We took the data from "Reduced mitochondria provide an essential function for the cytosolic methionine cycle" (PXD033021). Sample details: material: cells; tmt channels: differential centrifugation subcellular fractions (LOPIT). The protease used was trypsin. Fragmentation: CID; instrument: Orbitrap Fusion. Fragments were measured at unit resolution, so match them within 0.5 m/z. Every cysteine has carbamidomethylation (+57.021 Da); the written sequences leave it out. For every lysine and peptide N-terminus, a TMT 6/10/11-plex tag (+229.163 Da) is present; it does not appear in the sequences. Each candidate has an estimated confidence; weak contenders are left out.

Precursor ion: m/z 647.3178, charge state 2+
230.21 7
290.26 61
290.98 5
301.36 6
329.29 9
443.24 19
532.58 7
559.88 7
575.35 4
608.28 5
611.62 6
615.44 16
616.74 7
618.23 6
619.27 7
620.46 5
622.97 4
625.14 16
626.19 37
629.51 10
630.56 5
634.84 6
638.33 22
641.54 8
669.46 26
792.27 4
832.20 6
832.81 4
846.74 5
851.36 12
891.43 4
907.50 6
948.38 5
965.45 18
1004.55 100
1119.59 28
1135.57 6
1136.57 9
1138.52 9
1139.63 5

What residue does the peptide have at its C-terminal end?
Arginine, R.

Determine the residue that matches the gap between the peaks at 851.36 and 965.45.
Observed 114.09, residue mass 114.04, matched to asparagine (N).

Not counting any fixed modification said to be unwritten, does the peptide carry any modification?
Nope.

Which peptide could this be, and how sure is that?
VNPEYGDDR
Match probability: 0.99

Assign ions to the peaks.
290.26 = y_2+; 625.14 = y_5+; 851.36 = y_7+; 965.45 = y_8+; 329.29 = b_1+; 443.24 = b_2+; 669.46 = b_4+; 1004.55 = b_7+; 1119.59 = b_8+; 608.28 = y_5-NH3+; 948.38 = y_8-NH3+; 301.36 = a_1+; 638.33 = parent-H2O++

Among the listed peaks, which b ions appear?
b1, b2, b4, b7 and b8.

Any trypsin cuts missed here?
None.

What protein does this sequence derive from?
Plant auxin-responsive GH3 (PAPYR_1799, A0ABQ8UTE5), residues 534 to 542; the same sequence is also encoded elsewhere (other genes: 1).

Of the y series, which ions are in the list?
y2, y5, y7 and y8.